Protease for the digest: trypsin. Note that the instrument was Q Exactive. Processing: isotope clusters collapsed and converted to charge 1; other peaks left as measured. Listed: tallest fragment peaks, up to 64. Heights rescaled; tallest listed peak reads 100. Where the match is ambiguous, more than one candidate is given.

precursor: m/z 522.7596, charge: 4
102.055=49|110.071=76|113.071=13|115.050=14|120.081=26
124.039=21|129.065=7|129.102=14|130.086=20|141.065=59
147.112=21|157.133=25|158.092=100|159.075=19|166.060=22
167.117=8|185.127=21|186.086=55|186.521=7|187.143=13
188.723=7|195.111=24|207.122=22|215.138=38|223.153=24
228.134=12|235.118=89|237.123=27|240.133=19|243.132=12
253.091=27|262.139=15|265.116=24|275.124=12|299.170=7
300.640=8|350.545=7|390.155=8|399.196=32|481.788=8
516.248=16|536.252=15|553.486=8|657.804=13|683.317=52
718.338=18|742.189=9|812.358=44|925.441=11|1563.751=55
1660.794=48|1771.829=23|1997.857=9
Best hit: NALEPHISAETLEFHHDK - 99%
Modified residues: none
Formula: C92H138N26O30
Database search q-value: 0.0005
Stretches of unproven order: N1-A2, H6-T11
Explained peaks:
147.11	y1 +K
262.14	y2 +D
399.20	y3 +H
536.25	y4 +H
683.32	y5 +F
812.36	y6 +E
925.44	y7 +L
1563.75	y13
1660.79	y14 +P
186.09	b2 +NA
299.17	b3 +L
129.10	y1-18
130.09	y1-17
1771.83	y15-18
158.09	a2
141.07	internal-SA-18
157.13	internal-AL-28
159.08	internal-SA
185.13	internal-AL
187.14	internal-TL-28
207.12	internal-PH-28
215.14	internal-TL
235.12	internal-PH
243.13	internal-LE
253.09	internal-HD
275.12	internal-HH
102.06	imm. E
110.07	imm. H
120.08	imm. F